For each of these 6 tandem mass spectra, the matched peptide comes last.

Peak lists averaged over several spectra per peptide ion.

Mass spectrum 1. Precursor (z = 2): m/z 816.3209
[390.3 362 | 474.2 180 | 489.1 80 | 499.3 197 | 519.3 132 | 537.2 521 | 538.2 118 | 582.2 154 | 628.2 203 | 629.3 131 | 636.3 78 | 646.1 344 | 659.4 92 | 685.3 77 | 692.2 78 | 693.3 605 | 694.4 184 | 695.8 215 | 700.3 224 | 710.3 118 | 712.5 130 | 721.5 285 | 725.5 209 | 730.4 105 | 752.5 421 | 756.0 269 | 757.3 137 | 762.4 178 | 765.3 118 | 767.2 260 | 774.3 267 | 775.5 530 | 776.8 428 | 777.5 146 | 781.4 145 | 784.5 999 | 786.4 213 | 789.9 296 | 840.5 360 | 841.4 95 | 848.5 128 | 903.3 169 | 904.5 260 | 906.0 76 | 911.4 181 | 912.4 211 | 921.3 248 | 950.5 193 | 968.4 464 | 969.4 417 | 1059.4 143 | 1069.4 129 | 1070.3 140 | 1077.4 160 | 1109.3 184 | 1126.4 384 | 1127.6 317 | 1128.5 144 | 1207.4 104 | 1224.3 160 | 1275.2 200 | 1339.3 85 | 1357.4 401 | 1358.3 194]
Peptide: GDGEM(+15.99)GTGAM(+15.99)GVM(+15.99)DQK - 99%
Fragment annotation: y6+ 693.3 | y4+ 537.2 | y9+ 968.4 | b14+ 1357.4 | y11+ 1126.4 | y3+ 390.3 | y7+ 840.5 | b7-H2O+ 646.1 | y11+ isotope 1127.6 | b9-H2O+ 774.3 | b10-H2O+ 921.3 | b14+ isotope 1358.3 | y6+ isotope 694.4 | y8+ 911.4 | b12-H2O+ 1077.4 | b13-H2O+ 1224.3 | y4-H2O+ 519.3 | y10+ 1069.4 | y4+ isotope 538.2 | y14++ 730.4 | y7+ isotope 841.4 | b14-H2O+ 1339.3 | b5-NH3+ 489.1

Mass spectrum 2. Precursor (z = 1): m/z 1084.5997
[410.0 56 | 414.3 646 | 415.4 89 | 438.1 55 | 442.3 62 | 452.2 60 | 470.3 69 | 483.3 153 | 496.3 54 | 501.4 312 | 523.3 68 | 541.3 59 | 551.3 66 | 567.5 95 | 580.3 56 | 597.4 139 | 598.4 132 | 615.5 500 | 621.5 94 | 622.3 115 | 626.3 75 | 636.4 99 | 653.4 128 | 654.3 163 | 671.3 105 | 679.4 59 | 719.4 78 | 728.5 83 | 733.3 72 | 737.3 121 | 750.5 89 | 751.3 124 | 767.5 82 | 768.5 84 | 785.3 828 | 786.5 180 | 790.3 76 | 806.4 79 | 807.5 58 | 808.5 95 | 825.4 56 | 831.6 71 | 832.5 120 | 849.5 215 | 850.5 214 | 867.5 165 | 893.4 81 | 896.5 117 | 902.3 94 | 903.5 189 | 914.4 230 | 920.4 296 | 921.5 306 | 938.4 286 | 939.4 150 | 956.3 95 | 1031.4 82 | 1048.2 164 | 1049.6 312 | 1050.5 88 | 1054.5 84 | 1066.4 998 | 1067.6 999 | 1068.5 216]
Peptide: GLEGINSPVAK - 99%
Fragment annotation: p-NH3+ 1067.6 | y8+ 785.3 | y4+ 414.3 | y6+ 615.5 | y5+ 501.4 | b10-NH3+ 921.5 | b10-H2O+ 920.4 | b10+ 938.4 | y9+ 914.4 | b9-H2O+ 849.5 | b9+ 867.5 | y5-H2O+ 483.3 | b10+ isotope 939.4 | y6-H2O+ 597.4 | b7-H2O+ 653.4 | y9-H2O+ 896.5 | b7+ 671.3 | b8-H2O+ 750.5 | y4+ isotope 415.4 | b8+ 768.5 | y7+ 728.5 | y8-H2O+ 767.5

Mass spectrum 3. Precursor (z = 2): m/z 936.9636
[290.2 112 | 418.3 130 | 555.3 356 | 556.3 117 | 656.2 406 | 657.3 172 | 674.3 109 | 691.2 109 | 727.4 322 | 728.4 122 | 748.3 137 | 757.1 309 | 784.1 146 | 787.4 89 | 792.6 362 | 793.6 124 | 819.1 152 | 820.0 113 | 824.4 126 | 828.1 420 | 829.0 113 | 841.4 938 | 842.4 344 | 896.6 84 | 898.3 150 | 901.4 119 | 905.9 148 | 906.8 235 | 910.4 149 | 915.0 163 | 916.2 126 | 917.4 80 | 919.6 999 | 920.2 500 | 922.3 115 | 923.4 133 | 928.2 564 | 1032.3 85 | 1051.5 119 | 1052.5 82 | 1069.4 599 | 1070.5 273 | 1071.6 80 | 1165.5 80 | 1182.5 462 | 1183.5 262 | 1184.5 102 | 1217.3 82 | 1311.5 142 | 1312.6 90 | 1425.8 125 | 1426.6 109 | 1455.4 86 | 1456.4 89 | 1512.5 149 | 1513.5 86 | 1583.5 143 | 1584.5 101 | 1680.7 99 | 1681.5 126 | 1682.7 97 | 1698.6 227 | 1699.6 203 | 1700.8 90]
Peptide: AFAASNELEVNATHKDR - 99%
Fragment annotation: y7+ 841.4 | y9+ 1069.4 | p-H2O++ 928.2 | y10+ 1182.5 | y15++ 828.1 | y5+ 656.2 | y14++ or b15++ 792.6 | y4+ 555.3 | y7+ isotope 842.4 | y6+ 727.4 | y13++ 757.1 | y9+ isotope 1070.5 | y10+ isotope 1183.5 | b16+ 1698.6 | b16+ isotope 1699.6 | y5+ isotope 657.3 | y13+ 1512.5 | y14+ or b15+ 1583.5 | y11+ 1311.5 | y8-NH3+ 923.4 | y3+ 418.3 | y12+ 1425.8 | y6+ isotope 728.4 | y9-H2O+ 1051.5 | y16++ 901.4 | y4+ isotope 556.3 | y8-H2O+ 922.3 | y2+ or b3+ 290.2 | b7-NH3+ 674.3 | b7+ 691.2 | b16-H2O+ 1680.7 | y11+ isotope 1312.6 | b14+ isotope 1456.4 | y13+ isotope 1513.5 | b14+ 1455.4 | b10+ 1032.3 | y9-H2O+ isotope 1052.5 | b12+ 1217.3 | y10-NH3+ 1165.5

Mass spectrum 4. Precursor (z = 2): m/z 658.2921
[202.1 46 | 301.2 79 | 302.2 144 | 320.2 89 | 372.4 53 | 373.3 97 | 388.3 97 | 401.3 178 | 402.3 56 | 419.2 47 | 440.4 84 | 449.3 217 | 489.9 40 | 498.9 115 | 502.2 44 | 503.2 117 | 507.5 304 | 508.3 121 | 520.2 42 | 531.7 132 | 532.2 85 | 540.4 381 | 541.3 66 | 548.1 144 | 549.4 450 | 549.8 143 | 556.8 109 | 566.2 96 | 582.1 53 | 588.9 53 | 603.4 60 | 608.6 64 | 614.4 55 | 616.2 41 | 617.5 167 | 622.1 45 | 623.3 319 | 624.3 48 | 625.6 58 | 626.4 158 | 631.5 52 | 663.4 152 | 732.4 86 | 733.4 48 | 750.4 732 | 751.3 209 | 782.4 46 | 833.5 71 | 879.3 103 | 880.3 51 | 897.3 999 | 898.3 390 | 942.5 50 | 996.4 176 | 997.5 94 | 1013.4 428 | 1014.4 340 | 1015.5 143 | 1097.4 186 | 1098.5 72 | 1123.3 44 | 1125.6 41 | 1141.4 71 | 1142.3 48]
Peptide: AFTVM(+15.99)SC(+57.02)DNVR - 99%
Fragment annotation: y7+ 897.3 | y6+ 750.4 | y9++ 549.4 | y7+ isotope 898.3 | y9-H2O++ 540.4 | y7++ 449.3 | y6+ isotope 751.3 | y9+ 1097.4 | b4-H2O+ 401.3 | y8+ 996.4 | y5+ 663.4 | b3-H2O+ 302.2 | y4+ 503.2 | y8++ 498.9 | y7-H2O+ 879.3 | y3+ 388.3 | b5+ 566.2 | y8+ isotope 997.5 | b3+ 320.2 | y9+ isotope 1098.5 | b10+ 1141.4 | b4-H2O+ isotope 402.3 | b10+ isotope 1142.3 | b4+ 419.2 | b2-NH3+ 202.1

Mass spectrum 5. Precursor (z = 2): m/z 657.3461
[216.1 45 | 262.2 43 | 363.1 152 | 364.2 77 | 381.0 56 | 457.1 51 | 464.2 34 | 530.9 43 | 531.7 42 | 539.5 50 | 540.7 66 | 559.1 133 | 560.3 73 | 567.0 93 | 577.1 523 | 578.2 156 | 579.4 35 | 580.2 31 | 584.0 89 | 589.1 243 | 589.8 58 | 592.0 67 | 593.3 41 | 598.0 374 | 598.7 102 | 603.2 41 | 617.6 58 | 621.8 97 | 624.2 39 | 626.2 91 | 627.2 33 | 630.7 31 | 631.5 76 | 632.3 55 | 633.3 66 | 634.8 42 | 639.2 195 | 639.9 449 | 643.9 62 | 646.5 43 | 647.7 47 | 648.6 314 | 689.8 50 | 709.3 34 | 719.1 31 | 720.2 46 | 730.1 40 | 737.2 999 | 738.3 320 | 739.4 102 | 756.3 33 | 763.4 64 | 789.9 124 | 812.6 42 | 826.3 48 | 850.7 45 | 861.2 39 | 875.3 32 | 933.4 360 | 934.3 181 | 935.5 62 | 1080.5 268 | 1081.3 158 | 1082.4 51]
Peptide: GGTTHLGLPVFNT - 99%
Fragment annotation: b8+ 737.2 | y5+ 577.1 | b12++ 598.0 | b10+ 933.4 | b8+ isotope 738.3 | p-H2O++ 648.6 | b11+ 1080.5 | b10+ isotope 934.3 | b11+ isotope 1081.3 | y5+ isotope 578.2 | y3-H2O+ 363.1 | y5-H2O+ 559.1 | b6+ 567.0 | y3+ 381.0 | b7+ 624.2

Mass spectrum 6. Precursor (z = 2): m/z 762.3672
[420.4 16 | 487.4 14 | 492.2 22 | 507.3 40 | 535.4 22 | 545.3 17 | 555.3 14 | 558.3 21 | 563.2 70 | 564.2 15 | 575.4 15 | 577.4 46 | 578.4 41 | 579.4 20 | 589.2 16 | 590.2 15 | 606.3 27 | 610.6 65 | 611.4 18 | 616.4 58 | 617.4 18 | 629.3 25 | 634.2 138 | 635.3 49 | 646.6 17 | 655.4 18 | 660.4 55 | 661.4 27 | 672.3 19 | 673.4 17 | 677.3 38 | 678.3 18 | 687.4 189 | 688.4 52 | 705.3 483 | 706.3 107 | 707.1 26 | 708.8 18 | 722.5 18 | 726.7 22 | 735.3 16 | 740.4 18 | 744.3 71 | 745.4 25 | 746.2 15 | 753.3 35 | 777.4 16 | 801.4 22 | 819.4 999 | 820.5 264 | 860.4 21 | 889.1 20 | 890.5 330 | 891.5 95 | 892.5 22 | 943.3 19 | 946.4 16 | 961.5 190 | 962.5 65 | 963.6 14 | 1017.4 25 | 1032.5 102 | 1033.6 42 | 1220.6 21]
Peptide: GFVGMAAAPSGASTGSR - 99%
Fragment annotation: y9+ 819.4 | b8+ 705.3 | y10+ 890.5 | y9+ isotope 820.5 | y11+ 961.5 | b8-H2O+ 687.4 | b7+ 634.2 | b8+ isotope 706.3 | y12+ 1032.5 | y10+ isotope 891.5 | b6+ 563.2 | y11+ isotope 962.5 | b7-H2O+ 616.4 | y15++ 660.4 | b8-H2O+ isotope 688.4 | y7+ 635.3 | y12+ isotope 1033.6 | y5+ 507.3 | a8+ 677.3 | a7+ 606.3 | b12+ 1017.4 | b5+ 492.2 | y9-H2O+ 801.4 | a6+ 535.4 | y14+ 1220.6 | b7-H2O+ isotope 617.4 | b6+ isotope 564.2

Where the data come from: This one is from Escherichia coli. Fragmentation method: CID. Fragment tolerance: 0.5 m/z.